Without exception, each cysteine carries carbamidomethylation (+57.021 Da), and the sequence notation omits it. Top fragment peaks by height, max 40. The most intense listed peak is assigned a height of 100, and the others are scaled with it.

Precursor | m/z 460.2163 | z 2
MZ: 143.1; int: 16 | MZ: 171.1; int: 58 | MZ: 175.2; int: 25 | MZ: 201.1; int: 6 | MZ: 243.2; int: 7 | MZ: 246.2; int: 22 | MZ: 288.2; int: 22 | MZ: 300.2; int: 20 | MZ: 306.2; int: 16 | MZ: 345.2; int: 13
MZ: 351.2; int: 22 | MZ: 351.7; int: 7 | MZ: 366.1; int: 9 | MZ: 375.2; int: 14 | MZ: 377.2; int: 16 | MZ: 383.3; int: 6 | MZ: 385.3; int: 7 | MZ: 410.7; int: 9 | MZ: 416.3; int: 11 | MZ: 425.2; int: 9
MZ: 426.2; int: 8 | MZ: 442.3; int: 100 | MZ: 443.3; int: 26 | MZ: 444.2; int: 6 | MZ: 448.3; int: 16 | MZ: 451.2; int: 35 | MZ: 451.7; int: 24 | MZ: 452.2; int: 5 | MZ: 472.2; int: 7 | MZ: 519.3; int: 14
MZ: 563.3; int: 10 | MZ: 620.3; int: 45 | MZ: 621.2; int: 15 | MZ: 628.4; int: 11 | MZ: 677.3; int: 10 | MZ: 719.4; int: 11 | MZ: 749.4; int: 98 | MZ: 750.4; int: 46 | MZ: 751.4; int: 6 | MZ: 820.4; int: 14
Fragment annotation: y1 at 175.2, y2 at 306.2, y3 at 377.2, y4 at 448.3, y5 at 563.3, y6 at 620.3, y7 at 749.4, y7^2 at 375.2, y8 at 820.4, y8^2 at 410.7, b2 at 171.1, b3 at 300.2, b5 at 472.2, y2-H2O at 288.2, a2 at 143.1, precursor-H2O^2 at 451.2, y6 iso1 at 621.2, y7 iso1 at 750.4
Assignment: VAEGDAAMR, probability 99%
Share of listed intensity explained: 59%
Bonds covered: 8 of 8
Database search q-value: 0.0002
From protein: Uncharacterized protein (AB1Y20_009249, A0AB34K3U3)
Location: 152-160

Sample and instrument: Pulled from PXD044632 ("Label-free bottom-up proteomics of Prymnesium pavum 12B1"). The sample analysed here came from Prymnesium parvum. Sample conditions: strain: 12B1; material: lyophilized cell pellet; extract: tryptic peptides (urea/SDS lysate). The proteins had been digested by trypsin. Spectra were acquired by CID fragmentation; the instrument was Orbitrap Fusion. MS2 resolution: low (0.5 m/z tolerance).